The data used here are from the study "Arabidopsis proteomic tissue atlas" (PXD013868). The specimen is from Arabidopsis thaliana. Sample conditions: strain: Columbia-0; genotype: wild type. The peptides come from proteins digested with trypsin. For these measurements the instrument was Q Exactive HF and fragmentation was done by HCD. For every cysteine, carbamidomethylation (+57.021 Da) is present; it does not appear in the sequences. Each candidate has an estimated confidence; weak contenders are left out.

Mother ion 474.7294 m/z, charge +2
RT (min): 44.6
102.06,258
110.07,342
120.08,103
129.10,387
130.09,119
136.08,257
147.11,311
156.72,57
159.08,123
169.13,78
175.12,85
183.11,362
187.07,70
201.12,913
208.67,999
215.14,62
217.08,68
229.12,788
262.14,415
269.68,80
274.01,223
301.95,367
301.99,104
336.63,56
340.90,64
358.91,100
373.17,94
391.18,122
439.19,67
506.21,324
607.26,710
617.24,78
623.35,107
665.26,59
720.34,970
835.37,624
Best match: LDLTDEDK 99%
Bond coverage: 7 of 7
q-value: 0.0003
Peak assignments:
- 147.11: y(1)
- 262.14: y(2)
- 391.18: y(3)
- 506.21: y(4)
- 607.26: y(5)
- 720.34: y(6)
- 835.37: y(7)
- 229.12: b(2)
- 129.10: y(1)-H2O
- 130.09: y(1)-NH3
- 373.17: y(3)-H2O
- 201.12: a(2)
- 215.14: internal LT
- 217.08: internal TD
- 102.06: imm E